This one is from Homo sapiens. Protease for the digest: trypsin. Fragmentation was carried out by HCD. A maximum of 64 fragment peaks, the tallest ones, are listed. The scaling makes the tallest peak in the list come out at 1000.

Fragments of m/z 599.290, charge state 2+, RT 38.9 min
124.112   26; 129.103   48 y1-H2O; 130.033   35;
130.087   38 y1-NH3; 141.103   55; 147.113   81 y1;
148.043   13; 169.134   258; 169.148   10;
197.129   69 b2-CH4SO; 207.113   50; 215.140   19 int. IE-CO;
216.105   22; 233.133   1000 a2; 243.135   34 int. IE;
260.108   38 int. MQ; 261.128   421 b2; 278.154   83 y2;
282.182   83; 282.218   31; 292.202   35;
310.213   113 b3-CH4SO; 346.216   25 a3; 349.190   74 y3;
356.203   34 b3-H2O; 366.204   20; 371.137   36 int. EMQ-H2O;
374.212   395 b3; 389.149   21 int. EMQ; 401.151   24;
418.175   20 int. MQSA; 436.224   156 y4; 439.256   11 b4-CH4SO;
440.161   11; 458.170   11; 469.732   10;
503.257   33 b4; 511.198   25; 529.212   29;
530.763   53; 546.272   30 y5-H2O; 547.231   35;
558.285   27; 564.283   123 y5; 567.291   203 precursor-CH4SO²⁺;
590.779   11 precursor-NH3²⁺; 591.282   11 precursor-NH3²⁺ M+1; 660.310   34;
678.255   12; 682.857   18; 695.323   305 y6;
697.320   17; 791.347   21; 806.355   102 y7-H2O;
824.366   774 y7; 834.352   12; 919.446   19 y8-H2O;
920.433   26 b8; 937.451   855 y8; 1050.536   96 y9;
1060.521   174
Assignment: M[Oxidation]LIEMQSAMK 99%
Modifications: oxidation on M1; Monoisotopic mass: 1196.5603 Da; Matched intensity: 82%; Order taken from the database: none